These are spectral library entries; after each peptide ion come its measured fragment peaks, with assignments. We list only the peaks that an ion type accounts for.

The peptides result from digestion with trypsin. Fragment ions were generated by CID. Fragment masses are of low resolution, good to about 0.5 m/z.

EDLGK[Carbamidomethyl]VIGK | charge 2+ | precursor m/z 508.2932
186.1;15 = y2-H2O
204.1;46 = y2
227.1;10 = b2-H2O
245.1;15 = b2
317.3;37 = y3
329.8;22 = y6^2+
340.3;7 = b3-H2O
386.4;81 = y7^2+
416.4;50 = y4
417.4;9 = y4 iso1
582.3;5 = b5-H2O
601.4;24 = y5
602.5;7 = y5 iso1
640.5;5 = y6-H2O
658.4;100 = y6
659.5;29 = y6 iso1
681.3;48 = b6-H2O
699.4;10 = b6
771.5;26 = y7
772.5;10 = y7 iso1
794.4;54 = b7-H2O
812.4;22 = b7
813.5;8 = b7 iso1
851.5;5 = b8-H2O
869.4;13 = b8
870.5;6 = b8 iso1
Certainty: 0.90

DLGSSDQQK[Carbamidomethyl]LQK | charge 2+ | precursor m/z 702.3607
229.1;14 = b2
257.2;21 = y2-H2O
275.3;22 = y2
286.2;15 = b3
373.2;17 = b4
388.3;45 = y3
442.2;18 = b5-H2O
460.3;29 = b5
472.9;31 = y7^2+
516.4;83 = y8^2+
555.4;25 = y4-H2O
556.4;35 = y4-NH3 or b10-H2O^2+
560.0;100 = y9^2+
573.4;93 = y4
574.3;26 = y4 iso1
575.3;28 = b6
829.5;83 = y6
830.5;52 = y6 iso1
944.5;59 = y7
945.5;27 = y7 iso1
1016.5;15 = b9
1031.5;61 = y8
1032.6;21 = y8 iso1
1118.7;14 = y9
1129.6;55 = b10
1130.6;28 = b10 iso1
1175.7;55 = y10
1176.7;23 = y10 iso1
1257.7;30 = b11
1258.7;30 = b11 iso1
Certainty: 0.90